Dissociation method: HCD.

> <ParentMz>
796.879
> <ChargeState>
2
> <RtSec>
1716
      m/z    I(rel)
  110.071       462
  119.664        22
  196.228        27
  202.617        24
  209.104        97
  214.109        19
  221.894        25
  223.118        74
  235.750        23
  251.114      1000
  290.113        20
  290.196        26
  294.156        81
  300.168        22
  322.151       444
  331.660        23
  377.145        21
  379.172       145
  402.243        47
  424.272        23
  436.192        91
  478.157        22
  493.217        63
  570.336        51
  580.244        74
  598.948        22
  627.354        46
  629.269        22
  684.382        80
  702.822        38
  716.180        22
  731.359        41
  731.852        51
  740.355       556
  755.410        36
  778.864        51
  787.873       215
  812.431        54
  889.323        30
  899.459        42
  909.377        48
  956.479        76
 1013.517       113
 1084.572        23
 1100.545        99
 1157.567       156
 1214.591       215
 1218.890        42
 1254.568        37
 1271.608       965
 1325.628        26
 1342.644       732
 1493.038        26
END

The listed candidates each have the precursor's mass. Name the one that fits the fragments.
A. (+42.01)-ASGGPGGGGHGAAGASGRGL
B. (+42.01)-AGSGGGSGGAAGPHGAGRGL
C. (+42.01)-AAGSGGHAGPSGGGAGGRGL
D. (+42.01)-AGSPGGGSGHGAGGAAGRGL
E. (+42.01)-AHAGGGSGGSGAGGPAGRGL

The answer is E. Matched b and y fragment ions: 3 for A, 3 for B, 5 for C, 3 for D and 23 for E.

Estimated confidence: 99%
Interpreted peaks: 402.24 is y4 | 570.34 is y6 | 627.35 is y7 | 684.38 is y8 | 755.41 is y9 | 812.43 is y10 | 899.46 is y11 | 956.48 is y12 | 1013.52 is y13 | 1100.55 is y14 | 1157.57 is y15 | 1214.59 is y16 | 1271.61 is y17 | 1342.64 is y18 | 740.36 is y19^2+ | 251.11 is b2 | 322.15 is b3 | 379.17 is b4 | 436.19 is b5 | 493.22 is b6 | 580.24 is b7 | 909.38 is b12 | 702.82 is b18^2+ | 1254.57 is y17-17 | 1325.63 is y18-17 | 731.36 is y19-18^2+ | 731.85 is y19-17^2+ | 223.12 is a2 | 294.16 is a3 | 787.87 is p-18^2+ | 209.10 is int. HA | 110.07 is imm(H)